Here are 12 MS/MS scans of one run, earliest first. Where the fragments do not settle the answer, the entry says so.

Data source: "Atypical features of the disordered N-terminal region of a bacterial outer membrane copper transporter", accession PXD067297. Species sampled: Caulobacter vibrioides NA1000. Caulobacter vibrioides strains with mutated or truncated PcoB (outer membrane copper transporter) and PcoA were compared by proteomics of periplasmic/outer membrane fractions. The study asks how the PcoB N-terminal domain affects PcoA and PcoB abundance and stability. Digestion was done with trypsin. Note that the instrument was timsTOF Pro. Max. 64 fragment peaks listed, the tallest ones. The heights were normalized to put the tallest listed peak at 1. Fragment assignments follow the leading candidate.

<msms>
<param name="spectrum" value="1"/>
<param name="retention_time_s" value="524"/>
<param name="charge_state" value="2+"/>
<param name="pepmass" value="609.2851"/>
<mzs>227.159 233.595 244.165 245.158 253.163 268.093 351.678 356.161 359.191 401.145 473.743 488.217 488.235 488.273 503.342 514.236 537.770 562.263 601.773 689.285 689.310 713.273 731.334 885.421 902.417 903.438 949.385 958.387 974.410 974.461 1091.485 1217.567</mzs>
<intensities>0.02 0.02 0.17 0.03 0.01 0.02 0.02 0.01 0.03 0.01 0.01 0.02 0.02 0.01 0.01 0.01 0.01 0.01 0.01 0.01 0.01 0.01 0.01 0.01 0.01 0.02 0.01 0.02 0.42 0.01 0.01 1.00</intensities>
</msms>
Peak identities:
244.165	y(2)+
359.191	y(3)+
974.410	b(8)+
1217.567	p+
Match: SGFC[Carbamidomethyl]FLFDPK
Chance of being right: 0.60

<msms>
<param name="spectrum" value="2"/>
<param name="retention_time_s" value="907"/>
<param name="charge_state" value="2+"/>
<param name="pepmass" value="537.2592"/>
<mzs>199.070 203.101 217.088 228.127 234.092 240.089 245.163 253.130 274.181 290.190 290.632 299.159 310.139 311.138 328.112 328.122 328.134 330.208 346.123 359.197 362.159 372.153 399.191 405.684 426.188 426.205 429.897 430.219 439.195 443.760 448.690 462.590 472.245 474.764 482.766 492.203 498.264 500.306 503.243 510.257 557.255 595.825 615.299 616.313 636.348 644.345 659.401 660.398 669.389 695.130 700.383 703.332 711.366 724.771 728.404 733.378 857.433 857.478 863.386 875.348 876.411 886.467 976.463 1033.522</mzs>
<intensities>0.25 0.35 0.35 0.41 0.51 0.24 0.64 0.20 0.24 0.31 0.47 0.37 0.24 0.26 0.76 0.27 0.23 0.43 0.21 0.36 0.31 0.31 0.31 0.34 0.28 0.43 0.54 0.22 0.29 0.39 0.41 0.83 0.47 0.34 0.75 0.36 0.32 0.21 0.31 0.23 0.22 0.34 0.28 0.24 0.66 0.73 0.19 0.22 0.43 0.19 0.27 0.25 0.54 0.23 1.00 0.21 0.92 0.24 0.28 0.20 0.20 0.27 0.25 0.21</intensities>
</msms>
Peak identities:
359.197	y(3)+
615.299	y(6)+
728.404	y(7)+
857.433	y(8)+
346.123	b(3)+
711.366	y(7)-NH3+
199.070	b(2)-H2O+
328.112	b(3)-H2O+
Match: DTEINAADPK
Chance of being right: 0.90

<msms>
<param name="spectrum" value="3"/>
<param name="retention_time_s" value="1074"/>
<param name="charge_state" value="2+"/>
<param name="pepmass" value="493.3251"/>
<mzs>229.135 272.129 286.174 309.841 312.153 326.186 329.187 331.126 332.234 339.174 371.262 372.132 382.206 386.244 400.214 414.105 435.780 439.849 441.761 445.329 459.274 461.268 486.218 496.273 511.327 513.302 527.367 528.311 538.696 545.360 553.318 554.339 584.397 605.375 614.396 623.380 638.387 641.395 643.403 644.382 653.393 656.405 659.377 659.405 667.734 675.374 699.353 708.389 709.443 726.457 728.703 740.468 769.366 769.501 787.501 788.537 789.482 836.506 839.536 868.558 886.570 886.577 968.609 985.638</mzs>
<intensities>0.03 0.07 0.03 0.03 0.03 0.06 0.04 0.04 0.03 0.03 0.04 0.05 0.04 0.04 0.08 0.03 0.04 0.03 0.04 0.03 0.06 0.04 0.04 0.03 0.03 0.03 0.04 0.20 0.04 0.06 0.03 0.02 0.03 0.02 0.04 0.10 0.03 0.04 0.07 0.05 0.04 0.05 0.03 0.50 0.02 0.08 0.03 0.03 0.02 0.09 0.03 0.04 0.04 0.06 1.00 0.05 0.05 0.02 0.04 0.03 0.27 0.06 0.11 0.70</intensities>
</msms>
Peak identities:
545.360	y(5)+
659.405	y(6)+
787.501	y(7)+
886.570	y(8)+
726.457	b(7)+
839.536	b(8)+
641.395	y(6)-H2O+
769.501	y(7)-H2O+
868.558	y(8)-H2O+
638.387	b(6)-NH3+
985.638	p+
286.174	internal TLA
Match: VVKNTLALK
Chance of being right: 0.99

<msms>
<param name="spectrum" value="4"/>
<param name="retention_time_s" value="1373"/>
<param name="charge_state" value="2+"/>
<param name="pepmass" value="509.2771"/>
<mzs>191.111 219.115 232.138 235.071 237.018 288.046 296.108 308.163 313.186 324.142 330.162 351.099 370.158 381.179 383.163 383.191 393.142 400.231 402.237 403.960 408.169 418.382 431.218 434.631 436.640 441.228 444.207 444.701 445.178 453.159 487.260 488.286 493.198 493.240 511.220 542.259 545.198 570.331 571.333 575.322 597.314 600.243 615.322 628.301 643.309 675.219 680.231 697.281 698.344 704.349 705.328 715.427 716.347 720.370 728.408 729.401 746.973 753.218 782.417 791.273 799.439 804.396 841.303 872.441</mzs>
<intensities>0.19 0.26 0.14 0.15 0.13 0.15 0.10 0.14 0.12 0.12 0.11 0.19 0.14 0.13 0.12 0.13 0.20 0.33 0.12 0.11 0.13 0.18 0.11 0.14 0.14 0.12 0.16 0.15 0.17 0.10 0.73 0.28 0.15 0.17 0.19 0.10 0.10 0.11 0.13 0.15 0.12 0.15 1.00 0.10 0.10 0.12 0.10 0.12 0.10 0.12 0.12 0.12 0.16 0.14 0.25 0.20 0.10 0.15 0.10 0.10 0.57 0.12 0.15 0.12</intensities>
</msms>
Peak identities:
232.138	y(2)+
400.231	y(4)+
487.260	y(5)+
615.322	y(6)+
308.163	y(6)++
728.408	y(7)+
799.439	y(8)+
219.115	b(2)+
597.314	y(6)-H2O+
782.417	y(8)-NH3+
698.344	b(7)-NH3+
313.186	internal AIQ
Match: FAAIQSPAGR
Chance of being right: 0.99

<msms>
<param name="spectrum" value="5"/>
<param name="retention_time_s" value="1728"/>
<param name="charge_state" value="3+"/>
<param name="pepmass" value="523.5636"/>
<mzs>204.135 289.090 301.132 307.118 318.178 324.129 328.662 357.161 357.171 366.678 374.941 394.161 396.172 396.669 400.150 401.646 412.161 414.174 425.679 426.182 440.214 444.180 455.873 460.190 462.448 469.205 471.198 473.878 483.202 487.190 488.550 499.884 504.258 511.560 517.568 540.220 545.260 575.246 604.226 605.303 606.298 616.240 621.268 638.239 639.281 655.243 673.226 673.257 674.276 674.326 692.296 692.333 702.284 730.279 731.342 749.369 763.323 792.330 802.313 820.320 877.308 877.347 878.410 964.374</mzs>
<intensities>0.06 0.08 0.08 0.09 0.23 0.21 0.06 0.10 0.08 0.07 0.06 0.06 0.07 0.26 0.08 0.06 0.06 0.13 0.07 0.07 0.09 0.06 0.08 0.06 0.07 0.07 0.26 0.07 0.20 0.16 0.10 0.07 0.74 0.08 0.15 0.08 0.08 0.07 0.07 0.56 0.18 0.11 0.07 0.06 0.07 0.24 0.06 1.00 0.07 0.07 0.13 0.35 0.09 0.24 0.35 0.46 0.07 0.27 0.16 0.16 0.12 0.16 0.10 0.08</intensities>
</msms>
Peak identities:
204.135	y(2)+
318.178	y(3)+
504.258	y(4)+
605.303	y(5)+
692.333	y(6)+
749.369	y(7)+
324.129	b(3)+
471.198	b(4)+
673.257	b(6)+
820.320	b(7)+
877.347	b(8)+
964.374	b(9)+
674.326	y(6)-H2O+
731.342	y(7)-H2O+
878.410	y(8)-H2O+
540.220	b(5)-H2O+
655.243	b(6)-H2O+
802.313	b(7)-H2O+
674.276	b(12)-H2O++
792.330	a(7)+
517.568	p-H2O+++
301.132	internal WN
414.174	internal EHF
487.190	internal HFSD
Match: GEHFSDFGSTWNGK
Chance of being right: 0.99

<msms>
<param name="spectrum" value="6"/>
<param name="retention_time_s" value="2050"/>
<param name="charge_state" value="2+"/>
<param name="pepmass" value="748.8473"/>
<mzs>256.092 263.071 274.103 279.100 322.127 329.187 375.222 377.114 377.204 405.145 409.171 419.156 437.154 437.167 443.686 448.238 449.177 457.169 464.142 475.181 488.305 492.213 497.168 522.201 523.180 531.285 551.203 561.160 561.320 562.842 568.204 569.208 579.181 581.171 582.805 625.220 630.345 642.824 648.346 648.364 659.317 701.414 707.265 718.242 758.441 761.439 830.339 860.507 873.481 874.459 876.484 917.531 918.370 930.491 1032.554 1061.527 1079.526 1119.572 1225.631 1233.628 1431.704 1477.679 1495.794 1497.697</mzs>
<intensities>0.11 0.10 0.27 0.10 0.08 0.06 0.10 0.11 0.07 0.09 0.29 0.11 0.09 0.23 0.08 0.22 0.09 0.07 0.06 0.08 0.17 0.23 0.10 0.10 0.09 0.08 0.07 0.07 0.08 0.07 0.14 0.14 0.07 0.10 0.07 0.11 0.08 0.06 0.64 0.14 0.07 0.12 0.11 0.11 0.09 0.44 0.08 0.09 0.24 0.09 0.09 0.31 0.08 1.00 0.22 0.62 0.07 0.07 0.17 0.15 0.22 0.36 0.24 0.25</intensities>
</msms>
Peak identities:
375.222	y(3)+
488.305	y(4)+
701.414	y(6)+
758.441	y(7)+
274.103	b(3)+
437.167	b(4)+
568.204	b(5)+
625.220	b(6)+
256.092	b(3)-H2O+
419.156	b(4)-H2O+
409.171	a(4)+
Match: ASDYMGNGNVLLDK
Chance of being right: 0.90
Likely interfering peptide: DM[Oxidation]NSDGVISLAETK (2+, m/z 748.35): y(4)+ 448.238, b(4)+ 464.142, y(5)+ 561.320, y(7)+ 761.439, y(8)+ 860.507, y(9)+ 917.531, y(10)+ 1032.554, y(12)+ 1233.628

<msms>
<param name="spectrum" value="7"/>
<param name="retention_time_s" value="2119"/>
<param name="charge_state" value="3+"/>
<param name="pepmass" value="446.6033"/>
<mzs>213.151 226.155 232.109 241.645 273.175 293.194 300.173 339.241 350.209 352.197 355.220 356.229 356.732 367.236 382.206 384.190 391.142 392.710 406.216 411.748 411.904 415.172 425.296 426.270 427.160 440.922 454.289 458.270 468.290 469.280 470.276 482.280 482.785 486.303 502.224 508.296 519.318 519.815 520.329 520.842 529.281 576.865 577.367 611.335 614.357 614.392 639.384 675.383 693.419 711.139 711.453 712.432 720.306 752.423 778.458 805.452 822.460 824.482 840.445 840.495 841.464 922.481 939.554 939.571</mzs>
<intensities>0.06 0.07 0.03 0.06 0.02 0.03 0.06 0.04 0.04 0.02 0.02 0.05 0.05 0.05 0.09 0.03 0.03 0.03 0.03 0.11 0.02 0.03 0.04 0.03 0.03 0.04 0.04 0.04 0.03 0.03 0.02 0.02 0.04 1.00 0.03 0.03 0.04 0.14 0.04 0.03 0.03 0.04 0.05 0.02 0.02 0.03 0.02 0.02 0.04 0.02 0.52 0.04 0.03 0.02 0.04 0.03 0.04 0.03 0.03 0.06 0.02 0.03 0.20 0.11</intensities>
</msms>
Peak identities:
486.303	y(4)+
614.392	y(5)+
711.453	y(6)+
356.229	y(6)++
840.495	y(7)+
939.554	y(8)+
470.276	y(8)++
519.815	y(9)++
300.173	b(2)+
468.290	y(4)-H2O+
469.280	y(4)-NH3+
411.748	y(7)-H2O++
440.922	p-NH3+++
226.155	internal PK
Match: WLVVEPKPTLR
Chance of being right: 0.99

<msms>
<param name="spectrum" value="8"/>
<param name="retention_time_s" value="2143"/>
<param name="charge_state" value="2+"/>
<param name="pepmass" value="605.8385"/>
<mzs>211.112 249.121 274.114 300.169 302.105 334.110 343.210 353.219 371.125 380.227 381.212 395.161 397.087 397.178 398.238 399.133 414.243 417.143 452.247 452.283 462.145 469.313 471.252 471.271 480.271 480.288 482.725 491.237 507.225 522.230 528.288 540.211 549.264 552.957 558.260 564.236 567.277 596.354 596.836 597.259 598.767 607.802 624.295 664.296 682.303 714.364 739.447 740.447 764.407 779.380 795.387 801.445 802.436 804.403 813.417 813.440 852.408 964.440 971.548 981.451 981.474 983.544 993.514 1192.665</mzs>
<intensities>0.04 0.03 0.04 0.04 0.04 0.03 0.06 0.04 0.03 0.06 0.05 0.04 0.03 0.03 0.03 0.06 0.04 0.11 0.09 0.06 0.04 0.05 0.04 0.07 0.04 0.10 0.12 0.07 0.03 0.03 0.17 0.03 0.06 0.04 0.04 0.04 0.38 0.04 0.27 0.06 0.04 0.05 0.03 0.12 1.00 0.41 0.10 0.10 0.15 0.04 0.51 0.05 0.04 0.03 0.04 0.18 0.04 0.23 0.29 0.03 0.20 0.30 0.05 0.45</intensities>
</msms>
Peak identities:
343.210	y(3)+
414.243	y(4)+
471.271	y(5)+
528.288	y(6)+
714.364	y(7)+
813.440	y(8)+
983.544	y(10)+
398.238	b(4)+
380.227	b(4)-H2O+
381.212	b(4)-NH3+
480.288	b(5)-NH3+
596.836	p-H2O++
Match: QVGLVWGGAAPR
Chance of being right: 0.99

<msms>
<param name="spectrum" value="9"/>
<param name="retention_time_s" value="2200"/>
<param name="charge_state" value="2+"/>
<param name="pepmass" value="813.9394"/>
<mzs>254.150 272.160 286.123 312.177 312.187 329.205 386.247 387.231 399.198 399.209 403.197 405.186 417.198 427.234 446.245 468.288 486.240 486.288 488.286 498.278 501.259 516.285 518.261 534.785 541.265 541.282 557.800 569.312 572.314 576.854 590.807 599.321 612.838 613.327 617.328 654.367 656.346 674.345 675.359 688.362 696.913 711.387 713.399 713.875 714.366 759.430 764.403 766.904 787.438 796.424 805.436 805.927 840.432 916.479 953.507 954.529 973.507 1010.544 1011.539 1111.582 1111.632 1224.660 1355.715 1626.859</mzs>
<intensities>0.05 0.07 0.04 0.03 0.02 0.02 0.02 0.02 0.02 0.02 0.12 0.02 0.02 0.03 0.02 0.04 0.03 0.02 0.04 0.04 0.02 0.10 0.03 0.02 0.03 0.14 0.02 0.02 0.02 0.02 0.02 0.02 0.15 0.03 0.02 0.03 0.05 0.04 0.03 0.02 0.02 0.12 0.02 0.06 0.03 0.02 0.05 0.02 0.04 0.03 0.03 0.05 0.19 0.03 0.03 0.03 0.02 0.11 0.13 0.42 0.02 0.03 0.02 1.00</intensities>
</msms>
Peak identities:
312.177	y(2)+
541.282	y(4)+
654.367	y(5)+
711.387	y(6)+
840.432	y(7)+
953.507	y(8)+
1010.544	y(9)+
1111.582	y(10)+
1224.660	y(11)+
612.838	y(11)++
1355.715	y(12)+
713.875	y(13)++
764.403	y(14)++
272.160	b(3)+
403.197	b(4)+
516.285	b(5)+
617.328	b(6)+
674.345	b(7)+
787.438	b(8)+
916.479	b(9)+
973.507	b(10)+
254.150	b(3)-H2O+
498.278	b(5)-H2O+
599.321	b(6)-H2O+
656.346	b(7)-H2O+
488.286	a(5)+
1626.859	p+
1011.539	y(9)+ isotope
Match: VTAMLTGIEGLQTHR
Chance of being right: 0.99

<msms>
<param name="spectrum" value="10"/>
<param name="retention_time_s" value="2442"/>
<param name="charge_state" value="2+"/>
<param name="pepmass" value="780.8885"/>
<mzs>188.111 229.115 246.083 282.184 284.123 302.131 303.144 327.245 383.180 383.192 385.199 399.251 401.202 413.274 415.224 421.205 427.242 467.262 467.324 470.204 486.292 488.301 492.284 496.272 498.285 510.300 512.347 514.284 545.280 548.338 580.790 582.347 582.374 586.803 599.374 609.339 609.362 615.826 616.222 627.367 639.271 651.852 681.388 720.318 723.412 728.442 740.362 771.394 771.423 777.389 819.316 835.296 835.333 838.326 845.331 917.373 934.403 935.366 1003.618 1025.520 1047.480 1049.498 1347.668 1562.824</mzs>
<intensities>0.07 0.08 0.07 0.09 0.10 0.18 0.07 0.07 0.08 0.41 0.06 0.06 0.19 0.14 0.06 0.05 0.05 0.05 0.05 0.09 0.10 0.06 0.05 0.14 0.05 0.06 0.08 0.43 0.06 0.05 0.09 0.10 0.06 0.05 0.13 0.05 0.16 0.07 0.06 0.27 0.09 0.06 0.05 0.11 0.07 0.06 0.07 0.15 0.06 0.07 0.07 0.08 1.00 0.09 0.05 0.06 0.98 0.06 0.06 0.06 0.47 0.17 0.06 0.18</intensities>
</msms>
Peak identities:
720.318	y(6)+
835.333	y(7)+
934.403	y(8)+
1047.480	y(9)+
580.790	y(10)++
302.131	b(3)+
401.202	b(4)+
514.284	b(5)+
627.367	b(6)+
917.373	y(8)-NH3+
284.123	b(3)-H2O+
383.192	b(4)-H2O+
496.272	b(5)-H2O+
609.362	b(6)-H2O+
486.292	a(5)+
599.374	a(6)+
413.274	internal SVLL
Match: DVSVLLVDDNANMR
Chance of being right: 0.90

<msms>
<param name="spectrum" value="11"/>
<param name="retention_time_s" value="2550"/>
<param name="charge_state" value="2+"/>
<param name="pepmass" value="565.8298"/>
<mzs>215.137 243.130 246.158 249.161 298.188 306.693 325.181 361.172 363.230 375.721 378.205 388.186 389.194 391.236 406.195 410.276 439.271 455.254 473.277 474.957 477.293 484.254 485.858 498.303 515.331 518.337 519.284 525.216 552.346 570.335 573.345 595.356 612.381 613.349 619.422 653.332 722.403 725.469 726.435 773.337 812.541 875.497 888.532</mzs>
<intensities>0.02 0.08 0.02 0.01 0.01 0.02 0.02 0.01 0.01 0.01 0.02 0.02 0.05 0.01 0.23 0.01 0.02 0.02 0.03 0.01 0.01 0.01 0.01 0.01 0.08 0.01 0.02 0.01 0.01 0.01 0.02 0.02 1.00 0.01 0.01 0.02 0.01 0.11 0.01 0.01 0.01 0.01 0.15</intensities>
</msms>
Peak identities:
515.331	y(5)+
612.381	y(6)+
306.693	y(6)++
725.469	y(7)+
363.230	y(7)++
888.532	y(8)+
243.130	b(2)+
406.195	b(3)+
519.284	b(4)+
498.303	y(5)-NH3+
595.356	y(6)-NH3+
388.186	b(3)-H2O+
215.137	a(2)+
378.205	a(3)+
Match: ELYIPGAVLR
Chance of being right: 0.90

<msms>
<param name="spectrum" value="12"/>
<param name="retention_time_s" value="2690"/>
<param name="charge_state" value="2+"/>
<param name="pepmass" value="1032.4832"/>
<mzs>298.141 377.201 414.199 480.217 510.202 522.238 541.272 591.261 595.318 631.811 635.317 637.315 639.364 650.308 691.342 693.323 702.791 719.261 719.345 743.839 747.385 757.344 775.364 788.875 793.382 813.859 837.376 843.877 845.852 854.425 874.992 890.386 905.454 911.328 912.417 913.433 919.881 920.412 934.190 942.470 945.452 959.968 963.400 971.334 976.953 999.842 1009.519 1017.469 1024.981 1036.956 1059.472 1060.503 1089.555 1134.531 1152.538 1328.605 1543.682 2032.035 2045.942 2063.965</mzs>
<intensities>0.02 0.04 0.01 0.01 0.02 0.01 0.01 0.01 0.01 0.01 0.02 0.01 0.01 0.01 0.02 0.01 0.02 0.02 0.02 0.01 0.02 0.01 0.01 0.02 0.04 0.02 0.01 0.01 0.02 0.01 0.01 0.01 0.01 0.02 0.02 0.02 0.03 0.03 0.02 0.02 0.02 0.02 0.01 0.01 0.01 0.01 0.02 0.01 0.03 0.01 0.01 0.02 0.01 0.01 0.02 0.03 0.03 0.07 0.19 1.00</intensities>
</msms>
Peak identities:
377.201	y(3)+
912.417	y(8)+
1059.472	y(9)+
1328.605	y(12)+
1543.682	y(14)+
845.852	y(15)++
635.317	b(5)+
793.382	b(7)+
1152.538	b(10)+
813.859	y(15)-CH4SO++
719.345	b(6)-NH3+
775.364	b(7)-H2O+
1134.531	b(10)-H2O+
Match: ILFM[Oxidation]NTGPDFPTSSYETK
Chance of being right: 0.90